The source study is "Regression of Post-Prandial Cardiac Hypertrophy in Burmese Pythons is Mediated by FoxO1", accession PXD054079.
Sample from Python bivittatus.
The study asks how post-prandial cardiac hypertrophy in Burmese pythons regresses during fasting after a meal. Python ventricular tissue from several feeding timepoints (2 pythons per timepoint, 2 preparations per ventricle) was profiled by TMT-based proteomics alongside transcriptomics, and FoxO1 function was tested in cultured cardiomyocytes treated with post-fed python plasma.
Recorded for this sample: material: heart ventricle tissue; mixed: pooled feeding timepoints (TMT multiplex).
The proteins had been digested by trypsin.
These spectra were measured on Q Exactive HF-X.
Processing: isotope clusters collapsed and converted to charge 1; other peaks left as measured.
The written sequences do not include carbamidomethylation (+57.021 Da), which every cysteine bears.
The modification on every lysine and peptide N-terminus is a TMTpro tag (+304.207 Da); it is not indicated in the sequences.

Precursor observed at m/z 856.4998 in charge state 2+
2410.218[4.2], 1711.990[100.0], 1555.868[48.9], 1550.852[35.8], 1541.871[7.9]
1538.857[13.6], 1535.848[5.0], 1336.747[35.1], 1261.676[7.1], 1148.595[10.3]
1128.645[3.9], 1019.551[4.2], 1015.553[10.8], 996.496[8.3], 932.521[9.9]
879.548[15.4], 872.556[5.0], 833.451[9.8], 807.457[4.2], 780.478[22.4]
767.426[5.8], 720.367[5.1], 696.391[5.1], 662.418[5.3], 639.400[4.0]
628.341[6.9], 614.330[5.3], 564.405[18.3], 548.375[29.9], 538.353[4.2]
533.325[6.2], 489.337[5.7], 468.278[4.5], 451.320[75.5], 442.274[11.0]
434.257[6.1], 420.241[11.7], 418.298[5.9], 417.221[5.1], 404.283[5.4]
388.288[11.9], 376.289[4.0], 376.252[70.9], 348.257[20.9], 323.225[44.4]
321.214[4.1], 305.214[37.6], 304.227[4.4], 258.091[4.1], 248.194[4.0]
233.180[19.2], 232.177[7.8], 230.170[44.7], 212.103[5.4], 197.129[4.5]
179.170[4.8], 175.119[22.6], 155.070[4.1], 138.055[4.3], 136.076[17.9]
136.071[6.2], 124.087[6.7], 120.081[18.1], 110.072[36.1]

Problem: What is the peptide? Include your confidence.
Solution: APCSIVSELK
Conf.: almost certain, 99%

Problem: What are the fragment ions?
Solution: y1+ at 451.32; y2+ at 564.41; y4+ at 780.48; y5+ at 879.55; y9+ at 1336.75; b1+ at 376.25; b4+ at 720.37; b5+ at 833.45; b6+ at 932.52; b7+ at 1019.55; b8+ at 1148.60; b9+ at 1261.68; a1+ at 348.26; precursor+ at 1711.99; tag ion at 305.21

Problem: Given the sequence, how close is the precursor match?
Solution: Theory gives m/z 856.4990; the error is then +0.9 ppm.